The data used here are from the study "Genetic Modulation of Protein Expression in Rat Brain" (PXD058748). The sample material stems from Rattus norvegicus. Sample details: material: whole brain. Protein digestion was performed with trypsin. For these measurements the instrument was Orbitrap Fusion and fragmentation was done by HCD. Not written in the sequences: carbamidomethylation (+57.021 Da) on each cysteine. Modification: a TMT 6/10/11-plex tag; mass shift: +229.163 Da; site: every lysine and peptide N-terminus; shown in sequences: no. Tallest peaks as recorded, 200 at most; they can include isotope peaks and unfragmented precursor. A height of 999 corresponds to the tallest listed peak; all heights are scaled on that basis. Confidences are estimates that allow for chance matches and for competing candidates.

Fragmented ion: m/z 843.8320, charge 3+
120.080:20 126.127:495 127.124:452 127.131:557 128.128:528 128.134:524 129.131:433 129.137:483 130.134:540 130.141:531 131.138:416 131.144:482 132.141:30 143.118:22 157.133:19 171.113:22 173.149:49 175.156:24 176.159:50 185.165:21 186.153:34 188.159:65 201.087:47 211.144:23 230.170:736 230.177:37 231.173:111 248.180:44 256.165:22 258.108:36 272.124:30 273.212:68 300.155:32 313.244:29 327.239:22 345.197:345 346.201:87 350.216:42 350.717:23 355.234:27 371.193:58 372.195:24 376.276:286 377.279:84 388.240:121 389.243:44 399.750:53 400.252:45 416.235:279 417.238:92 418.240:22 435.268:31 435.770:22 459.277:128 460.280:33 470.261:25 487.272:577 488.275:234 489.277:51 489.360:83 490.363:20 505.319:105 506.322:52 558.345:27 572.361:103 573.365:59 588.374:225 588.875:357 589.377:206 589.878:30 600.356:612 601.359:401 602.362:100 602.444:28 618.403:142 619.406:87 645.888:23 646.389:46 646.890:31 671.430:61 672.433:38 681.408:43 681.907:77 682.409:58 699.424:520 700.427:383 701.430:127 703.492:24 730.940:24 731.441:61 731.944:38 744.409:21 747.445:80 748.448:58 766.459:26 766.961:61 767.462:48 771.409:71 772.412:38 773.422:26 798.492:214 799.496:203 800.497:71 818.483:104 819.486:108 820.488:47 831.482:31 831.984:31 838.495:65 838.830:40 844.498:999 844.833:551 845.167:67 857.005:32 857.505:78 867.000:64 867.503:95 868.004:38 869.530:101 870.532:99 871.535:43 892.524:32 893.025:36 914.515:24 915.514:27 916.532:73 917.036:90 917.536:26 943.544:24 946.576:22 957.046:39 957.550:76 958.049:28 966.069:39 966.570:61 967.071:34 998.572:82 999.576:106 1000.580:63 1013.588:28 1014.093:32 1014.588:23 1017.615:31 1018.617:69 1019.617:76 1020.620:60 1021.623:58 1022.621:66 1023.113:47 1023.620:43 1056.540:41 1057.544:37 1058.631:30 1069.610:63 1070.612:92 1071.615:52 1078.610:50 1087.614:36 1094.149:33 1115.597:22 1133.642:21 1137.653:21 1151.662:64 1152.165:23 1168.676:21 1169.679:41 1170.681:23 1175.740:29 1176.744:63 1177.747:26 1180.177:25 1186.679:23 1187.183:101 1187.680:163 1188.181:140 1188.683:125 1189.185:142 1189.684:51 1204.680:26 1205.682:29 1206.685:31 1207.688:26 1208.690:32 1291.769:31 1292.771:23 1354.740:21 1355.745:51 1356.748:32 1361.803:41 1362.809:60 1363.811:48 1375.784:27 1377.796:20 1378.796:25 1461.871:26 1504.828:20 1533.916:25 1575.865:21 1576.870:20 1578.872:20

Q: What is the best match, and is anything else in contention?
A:
1. DAALVVAEAVADKAELEK (confidence 99%)

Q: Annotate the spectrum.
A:
126.127 reporter ion
127.124 reporter ion
127.131 reporter ion
128.128 reporter ion
128.134 reporter ion
129.131 reporter ion
129.137 reporter ion
130.134 reporter ion
130.141 reporter ion
131.138 reporter ion
131.144 reporter ion
132.141 reporter ion+i
143.118 internal-VA-CO
171.113 internal-VA
201.087 internal-AE
230.170 tag ion
231.173 tag ion+i
256.165 internal-AAL
272.124 internal-AEA
300.155 internal-VAE
345.197 b1
346.201 b1+i
355.234 internal-AALV
371.193 internal-VAEA
372.195 internal-VAEA+i
376.276 y1
377.279 y1+i
388.240 a2
389.243 a2+i
416.235 b2
417.238 b2+i
418.240 b2+2i
459.277 a3
460.280 a3+i
487.272 b3
488.275 b3+i
489.277 b3+2i
505.319 y2
506.322 y2+i
558.345 internal-KAE
572.361 a4
573.365 a4+i
588.374 y6(2+)
600.356 b4
601.359 b4+i
602.362 b4+2i
618.403 y3
619.406 y3+i
645.888 y7(2+)
671.430 a5
672.433 a5+i
681.408 y8(2+)
699.424 b5
700.427 b5+i
701.430 b5+2i
730.940 y9(2+)
747.445 y4
748.448 y4+i
766.459 y10(2+)
798.492 b6
799.496 b6+i
800.497 b6+2i
818.483 y5
819.486 y5+i
820.488 y5+2i
869.530 b7
870.532 b7+i
871.535 b7+2i
957.046 y14-NH3(2+)
957.550 y14-NH3(2+)+i
958.049 y14-NH3(2+)+2i
998.572 b8
1013.588 y15-NH3(2+)
1014.093 y15-NH3(2+)+i
1014.588 y15-NH3(2+)+2i
1069.610 b9
1168.676 b10
1175.740 y6
1354.740 b12
1361.803 y8
1362.809 y8+i
1363.811 y8+2i